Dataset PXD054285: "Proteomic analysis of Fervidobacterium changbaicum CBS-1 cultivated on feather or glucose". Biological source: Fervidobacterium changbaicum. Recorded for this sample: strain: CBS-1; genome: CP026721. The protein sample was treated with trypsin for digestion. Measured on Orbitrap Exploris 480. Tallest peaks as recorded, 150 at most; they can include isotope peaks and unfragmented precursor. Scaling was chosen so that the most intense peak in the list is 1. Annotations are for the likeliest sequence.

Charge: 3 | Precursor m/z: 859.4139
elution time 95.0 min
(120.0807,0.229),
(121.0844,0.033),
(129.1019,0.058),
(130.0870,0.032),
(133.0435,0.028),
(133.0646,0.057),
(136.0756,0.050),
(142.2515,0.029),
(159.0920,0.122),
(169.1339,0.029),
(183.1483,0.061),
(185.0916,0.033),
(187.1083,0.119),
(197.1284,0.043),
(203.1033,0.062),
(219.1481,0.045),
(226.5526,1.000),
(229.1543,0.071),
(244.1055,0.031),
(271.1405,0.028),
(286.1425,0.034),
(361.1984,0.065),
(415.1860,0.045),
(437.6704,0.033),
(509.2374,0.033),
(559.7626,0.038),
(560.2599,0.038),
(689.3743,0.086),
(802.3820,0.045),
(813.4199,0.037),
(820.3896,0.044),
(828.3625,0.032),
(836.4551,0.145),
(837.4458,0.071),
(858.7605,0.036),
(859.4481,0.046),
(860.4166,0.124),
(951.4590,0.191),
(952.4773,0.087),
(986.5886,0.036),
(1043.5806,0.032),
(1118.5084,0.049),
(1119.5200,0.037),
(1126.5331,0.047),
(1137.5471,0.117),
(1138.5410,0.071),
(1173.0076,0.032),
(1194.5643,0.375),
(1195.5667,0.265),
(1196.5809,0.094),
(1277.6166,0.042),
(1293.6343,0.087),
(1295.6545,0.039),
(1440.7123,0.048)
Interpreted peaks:
y2+	361.20
y5+	689.37
y6+	836.46
y7+	951.46
y8+	1137.55
y9+	1194.56
y10+	1293.63
y11+	1440.71
b2+	203.10
b7+	820.39
b2-H2O+	185.09
b3-H2O+	286.14
b4-H2O+	415.19
b7-H2O+	802.38
b9-H2O++	509.24
b10-H2O+	1118.51
b10-H2O++	559.76
b10-NH3++	560.26
imm(F)	120.08
imm(W)	159.09
imm(F) isotope	121.08
b10-H2O+ isotope	1119.52
y8+ isotope	1138.54
y9+ isotope	1195.57
Peptide call: TTTEMKQQSTFVGWDFTNIWR
Confidence in the match: 0.99
Molecular formula: C116H170N30O35S; Calculated monoisotopic mass: 2575.2166 Da; Bond coverage: 10 of 20; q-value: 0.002; Protein: GLUG domain-containing protein (CBS1_07545, A0ABX5QT97); Species: Fervidobacterium changbaicum